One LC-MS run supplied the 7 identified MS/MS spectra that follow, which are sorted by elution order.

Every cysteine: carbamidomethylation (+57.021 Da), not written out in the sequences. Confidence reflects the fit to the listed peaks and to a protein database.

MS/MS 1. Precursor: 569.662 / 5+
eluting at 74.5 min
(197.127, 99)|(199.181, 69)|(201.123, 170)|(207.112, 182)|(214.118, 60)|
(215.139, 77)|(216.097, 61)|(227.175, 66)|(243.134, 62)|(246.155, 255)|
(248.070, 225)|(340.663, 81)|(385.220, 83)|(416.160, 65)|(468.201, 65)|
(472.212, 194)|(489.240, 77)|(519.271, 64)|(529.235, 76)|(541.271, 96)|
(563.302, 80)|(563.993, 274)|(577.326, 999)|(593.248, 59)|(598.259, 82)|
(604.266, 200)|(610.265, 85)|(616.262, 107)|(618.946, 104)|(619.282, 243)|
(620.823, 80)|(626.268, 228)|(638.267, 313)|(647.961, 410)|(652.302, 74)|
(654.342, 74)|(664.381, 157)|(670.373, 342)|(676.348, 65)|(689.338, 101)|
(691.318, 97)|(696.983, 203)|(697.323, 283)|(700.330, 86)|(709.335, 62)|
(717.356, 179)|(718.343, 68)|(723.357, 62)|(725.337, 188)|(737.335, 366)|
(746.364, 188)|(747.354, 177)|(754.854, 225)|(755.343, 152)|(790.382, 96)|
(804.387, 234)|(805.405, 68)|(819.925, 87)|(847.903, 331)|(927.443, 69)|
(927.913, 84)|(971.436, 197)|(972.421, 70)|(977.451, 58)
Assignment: [Carbamyl]-WQQGNVFSCSVMHEALHNHYTQK (fairly confident, 90%)
Peak labels: b3-H2O = 468.201; y15 3+ = 618.946; y16 3+ = 647.961; y5 = 676.348; y11 2+ = 689.338; y17 3+ = 696.983; y17 3+ 13C = 697.323; y12 2+ = 754.854; y6 = 790.382; y13 2+ = 804.387; y14 2+ = 847.903; y7 = 927.443; y15 2+ = 927.913; y16 2+ = 971.436; b8-H2O = 972.421

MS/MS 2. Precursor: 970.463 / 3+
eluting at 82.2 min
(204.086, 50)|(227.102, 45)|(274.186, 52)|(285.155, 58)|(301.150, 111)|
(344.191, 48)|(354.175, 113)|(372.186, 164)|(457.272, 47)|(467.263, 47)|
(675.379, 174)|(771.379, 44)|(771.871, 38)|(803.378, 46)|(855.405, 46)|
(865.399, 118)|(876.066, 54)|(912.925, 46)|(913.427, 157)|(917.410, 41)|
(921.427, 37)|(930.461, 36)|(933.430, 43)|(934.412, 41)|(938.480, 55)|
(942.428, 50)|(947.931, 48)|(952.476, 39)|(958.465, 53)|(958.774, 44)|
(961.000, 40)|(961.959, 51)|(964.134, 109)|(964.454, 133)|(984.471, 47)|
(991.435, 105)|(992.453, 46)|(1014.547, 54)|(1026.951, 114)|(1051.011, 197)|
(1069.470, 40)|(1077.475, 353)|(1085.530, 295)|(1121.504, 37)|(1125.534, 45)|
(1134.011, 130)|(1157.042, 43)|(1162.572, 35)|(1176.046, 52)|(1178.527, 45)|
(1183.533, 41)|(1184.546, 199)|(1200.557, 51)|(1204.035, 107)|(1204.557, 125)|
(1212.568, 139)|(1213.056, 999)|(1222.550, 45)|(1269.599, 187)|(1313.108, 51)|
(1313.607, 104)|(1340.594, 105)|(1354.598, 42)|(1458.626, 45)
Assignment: LGNSIGTLTAHDRDEEN[Deamidated]TANSFLNYR (confident, 99%)
Peak labels: b3 = 285.155; a4 = 344.191; b4-H2O = 354.175; b4 = 372.186; b5-H2O = 467.263; b16 2+ = 855.405; y14 2+ = 865.399; b17 2+ = 912.925; prec-H2O 3+ = 964.454; y8 = 984.471; y16 2+ = 991.435; y17 2+ = 1026.951; y18 2+ = 1077.475; y9 = 1085.530; y19 2+ = 1134.011; b12-H2O = 1162.572; y20-NH3 2+ = 1176.046; y10-NH3 = 1183.533; y20 2+ = 1184.546; y10 = 1200.557; y21-H2O 2+ = 1204.035; y21-NH3 2+ = 1204.557; y21 2+ = 1213.056; y22 2+ = 1269.599; y23 2+ = 1313.108; y23 2+ 13C = 1313.607; y12 = 1458.626

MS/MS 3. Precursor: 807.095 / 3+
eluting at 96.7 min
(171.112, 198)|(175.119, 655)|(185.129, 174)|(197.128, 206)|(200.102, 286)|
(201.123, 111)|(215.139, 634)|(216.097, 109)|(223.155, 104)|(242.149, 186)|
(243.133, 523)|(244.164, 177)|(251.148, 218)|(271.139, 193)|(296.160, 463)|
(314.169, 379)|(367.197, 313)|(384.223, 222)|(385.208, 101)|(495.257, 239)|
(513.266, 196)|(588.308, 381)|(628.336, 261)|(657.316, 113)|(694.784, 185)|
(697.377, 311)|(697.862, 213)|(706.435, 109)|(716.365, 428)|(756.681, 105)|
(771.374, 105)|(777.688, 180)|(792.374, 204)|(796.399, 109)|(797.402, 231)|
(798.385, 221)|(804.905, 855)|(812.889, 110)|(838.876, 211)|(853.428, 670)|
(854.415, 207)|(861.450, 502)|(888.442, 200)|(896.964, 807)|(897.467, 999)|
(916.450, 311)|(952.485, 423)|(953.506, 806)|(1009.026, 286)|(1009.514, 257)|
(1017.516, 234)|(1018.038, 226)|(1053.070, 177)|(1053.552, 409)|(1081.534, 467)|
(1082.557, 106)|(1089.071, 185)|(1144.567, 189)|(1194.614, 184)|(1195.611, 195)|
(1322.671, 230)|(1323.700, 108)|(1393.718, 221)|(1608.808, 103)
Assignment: ELAAQLALSQAQLEVHQGEVQR picked at isotope +1 (fairly confident, 90%)
Peak labels: y1 = 175.119; internal LA = 185.129; internal AQ = 200.102; internal LS = 201.123; a2 = 215.139; internal SQ = 216.097; internal QL = 242.149; b2 = 243.133; internal AAQ = 271.139; b3-H2O = 296.160; b3 = 314.169; b4-H2O = 367.197; internal LAAQ = 384.223; b4 = 385.208; b5-H2O = 495.257; b5 = 513.266; y5 = 588.308; b7 = 697.377; y6 = 716.365; y14-NH3 2+ = 796.399; y14 2+ = 804.905; y7 = 853.428; y15 2+ = 861.450; y16-NH3 2+ = 888.442; y16 2+ = 896.964; y16 2+ 13C = 897.467; y8 = 952.485; y17 2+ = 953.506; b19 2+ = 1009.026; y19 2+ = 1053.070; y9 = 1081.534; y10 = 1194.614; y10 13C = 1195.611; y11 = 1322.671; y12 = 1393.718; y14 = 1608.808

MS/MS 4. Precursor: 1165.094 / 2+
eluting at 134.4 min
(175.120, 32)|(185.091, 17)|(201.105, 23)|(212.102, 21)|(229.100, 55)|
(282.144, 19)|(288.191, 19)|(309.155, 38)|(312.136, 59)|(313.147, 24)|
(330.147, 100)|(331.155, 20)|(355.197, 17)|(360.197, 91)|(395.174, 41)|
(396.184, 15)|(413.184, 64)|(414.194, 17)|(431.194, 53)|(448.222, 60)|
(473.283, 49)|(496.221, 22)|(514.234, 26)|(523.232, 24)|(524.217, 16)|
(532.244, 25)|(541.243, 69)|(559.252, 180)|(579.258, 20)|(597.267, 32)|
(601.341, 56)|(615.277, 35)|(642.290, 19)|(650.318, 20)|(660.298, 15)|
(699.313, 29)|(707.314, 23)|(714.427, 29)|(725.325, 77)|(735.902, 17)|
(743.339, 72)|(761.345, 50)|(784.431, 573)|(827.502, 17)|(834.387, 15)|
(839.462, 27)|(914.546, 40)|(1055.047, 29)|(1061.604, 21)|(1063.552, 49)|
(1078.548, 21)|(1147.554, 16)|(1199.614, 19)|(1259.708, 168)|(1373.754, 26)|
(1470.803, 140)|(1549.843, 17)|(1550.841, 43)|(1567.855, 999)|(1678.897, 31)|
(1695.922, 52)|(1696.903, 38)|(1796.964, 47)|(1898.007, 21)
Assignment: TTPMTTQPPNPTFSLLQIGQR picked at isotope +1 (fairly confident, 90%)
Peak labels: y1 = 175.120; b2-H2O = 185.091; internal PM-CO = 201.105; internal PN = 212.102; internal PM = 229.100; b3-H2O = 282.144; internal PPN = 309.155; internal TPM-H2O = 312.136; internal NPT = 313.147; internal TPM = 330.147; y3 = 360.197; b4-H2O = 413.184; b4 = 431.194; y4 = 473.283; b5-H2O = 514.234; b5 = 532.244; internal PMTTQ = 559.252; y5 = 601.341; b6-H2O = 615.277; y6 = 714.427; y13 2+ = 735.902; b7-H2O = 743.339; b7 = 761.345; y14 2+ = 784.431; y7 = 827.502; y15-H2O 2+ = 839.462; y8 = 914.546; y19-NH3 2+ = 1055.047; y9 = 1061.604; y19 2+ = 1063.552; y11 = 1259.708; y12 = 1373.754; y13 = 1470.803; y14-H2O = 1549.843; y14-NH3 = 1550.841; y14 = 1567.855; y15-NH3 = 1678.897; y15 = 1695.922; y16 = 1796.964; y17 = 1898.007

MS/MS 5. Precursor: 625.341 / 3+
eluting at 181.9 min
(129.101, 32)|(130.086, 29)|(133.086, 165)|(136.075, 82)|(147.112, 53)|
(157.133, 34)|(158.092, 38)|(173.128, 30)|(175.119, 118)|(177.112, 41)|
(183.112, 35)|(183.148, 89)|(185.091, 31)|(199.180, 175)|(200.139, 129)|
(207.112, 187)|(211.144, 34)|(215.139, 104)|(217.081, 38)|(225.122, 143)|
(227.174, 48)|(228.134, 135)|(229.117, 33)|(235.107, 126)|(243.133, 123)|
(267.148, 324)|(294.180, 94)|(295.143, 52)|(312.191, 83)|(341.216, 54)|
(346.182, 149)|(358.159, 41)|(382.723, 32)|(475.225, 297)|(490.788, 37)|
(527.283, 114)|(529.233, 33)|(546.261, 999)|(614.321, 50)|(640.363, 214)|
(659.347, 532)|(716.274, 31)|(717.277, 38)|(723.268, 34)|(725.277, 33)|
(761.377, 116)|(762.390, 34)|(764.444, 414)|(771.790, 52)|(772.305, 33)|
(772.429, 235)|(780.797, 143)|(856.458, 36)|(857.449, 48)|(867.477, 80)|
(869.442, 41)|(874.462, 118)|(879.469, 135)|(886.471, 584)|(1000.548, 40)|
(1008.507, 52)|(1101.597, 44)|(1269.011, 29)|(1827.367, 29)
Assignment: FSPLTTNLINLLAENGR picked at isotope +1 (fairly confident, 90%)
Peak labels: y1-NH3 = 158.092; y1 = 175.119; internal PL-CO = 183.148; internal SP = 185.091; internal LI-CO = 199.180; internal NL-CO = 200.139; a2 = 207.112; internal PL = 211.144; internal LT = 215.139; internal LI = 227.174; internal NL = 228.134; b2 = 235.107; internal PLT-H2O = 294.180; internal PLT = 312.191; internal NLI = 341.216; y3 = 346.182; y4 = 475.225; internal PLTTN = 527.283; y5-NH3 = 529.233; y5 = 546.261; internal PLTTNL = 640.363; y6 = 659.347; b7 = 761.377; y7 = 772.429; b8-H2O = 856.458; y8-NH3 = 869.442; b8 = 874.462; y8 = 886.471; b10 = 1101.597

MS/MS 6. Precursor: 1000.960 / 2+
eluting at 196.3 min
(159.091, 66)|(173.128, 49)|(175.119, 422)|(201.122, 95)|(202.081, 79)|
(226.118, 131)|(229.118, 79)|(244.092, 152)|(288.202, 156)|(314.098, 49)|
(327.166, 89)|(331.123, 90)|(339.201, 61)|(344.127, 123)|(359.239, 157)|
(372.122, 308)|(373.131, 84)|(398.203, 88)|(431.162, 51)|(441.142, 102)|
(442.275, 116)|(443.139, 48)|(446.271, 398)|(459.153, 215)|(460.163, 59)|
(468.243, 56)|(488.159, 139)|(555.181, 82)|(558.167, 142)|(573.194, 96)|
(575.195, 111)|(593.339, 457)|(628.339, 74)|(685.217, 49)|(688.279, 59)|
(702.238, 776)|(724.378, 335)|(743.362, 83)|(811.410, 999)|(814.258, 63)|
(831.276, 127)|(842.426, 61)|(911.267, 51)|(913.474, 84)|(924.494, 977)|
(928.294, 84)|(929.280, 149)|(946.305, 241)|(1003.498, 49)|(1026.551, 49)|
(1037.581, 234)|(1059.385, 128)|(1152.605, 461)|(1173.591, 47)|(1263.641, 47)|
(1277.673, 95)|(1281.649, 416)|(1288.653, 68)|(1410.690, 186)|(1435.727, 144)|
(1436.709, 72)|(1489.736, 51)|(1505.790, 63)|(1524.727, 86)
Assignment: CDLSNEEDILSMFSAIR picked at isotope +1 (fairly confident, 90%)
Peak labels: internal LS-CO = 173.128; y1 = 175.119; internal LS = 201.122; internal SN = 202.081; internal DL = 229.118; internal NE = 244.092; y2 = 288.202; internal SNE = 331.123; y3 = 359.239; internal NEE = 373.131; y4 = 446.271; internal SNEE = 460.163; internal NEED = 488.159; b5-NH3 = 573.194; y5 = 593.339; b6-NH3 = 702.238; y6 = 724.378; y7 = 811.410; b7-NH3 = 831.276; y8 = 924.494; b8-NH3 = 946.305; y9 = 1037.581; b9-NH3 = 1059.385; y10 = 1152.605; y11-H2O = 1263.641; y11 = 1281.649; y12 = 1410.690; y13 = 1524.727

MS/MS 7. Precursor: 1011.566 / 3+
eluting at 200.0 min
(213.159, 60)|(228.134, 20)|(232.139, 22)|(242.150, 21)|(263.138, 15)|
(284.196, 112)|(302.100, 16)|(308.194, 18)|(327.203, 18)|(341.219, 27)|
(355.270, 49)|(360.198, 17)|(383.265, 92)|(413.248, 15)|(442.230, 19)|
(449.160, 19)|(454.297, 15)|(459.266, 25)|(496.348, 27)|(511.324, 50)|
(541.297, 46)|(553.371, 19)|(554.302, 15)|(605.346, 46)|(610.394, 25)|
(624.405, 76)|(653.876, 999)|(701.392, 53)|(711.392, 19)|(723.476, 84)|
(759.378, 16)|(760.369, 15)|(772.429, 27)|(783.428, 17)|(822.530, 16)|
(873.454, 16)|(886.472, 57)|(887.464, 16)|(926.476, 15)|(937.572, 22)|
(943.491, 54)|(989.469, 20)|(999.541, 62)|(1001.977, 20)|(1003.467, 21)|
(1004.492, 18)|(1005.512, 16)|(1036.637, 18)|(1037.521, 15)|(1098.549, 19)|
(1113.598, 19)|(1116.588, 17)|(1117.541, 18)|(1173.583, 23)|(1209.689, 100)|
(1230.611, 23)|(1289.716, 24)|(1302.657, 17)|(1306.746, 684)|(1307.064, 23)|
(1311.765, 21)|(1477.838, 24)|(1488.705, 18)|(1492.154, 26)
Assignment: IVAVIGAVVDVQFDEGLPPILNALEVQGR picked at isotope +1 (fairly confident, 90%)
Peak labels: b2 = 213.159; internal VQ = 228.134; y2 = 232.139; internal IGA = 242.150; b3 = 284.196; internal DEG = 302.100; internal LPP = 308.194; internal GAVV = 327.203; internal ILN = 341.219; a4 = 355.270; y3 = 360.198; b4 = 383.265; internal VDVQ = 442.230; y4 = 459.266; b5 = 496.348; b6 = 553.371; y11 2+ = 605.346; b7 = 624.405; y12 2+ = 653.876; y6 = 701.392; b8 = 723.476; y7 = 772.429; y8 = 886.472; b10 = 937.572; b11 = 1036.637; y11 = 1209.689; y12-NH3 = 1289.716; y12 = 1306.746; b13 = 1311.765

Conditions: The sample was taken from Homo sapiens. The sample: material: colon mucosal biopsy (sigmoid colon); clinical group: healthy; treatment: formalin-fixed paraffin-embedded; time: 30 min at room temperature before stabilization; method: label-free nanoLC-MS/MS, Q Exactive Plus, positive HCD. Peptides were produced with trypsin as the protease. Spectra were acquired by HCD fragmentation.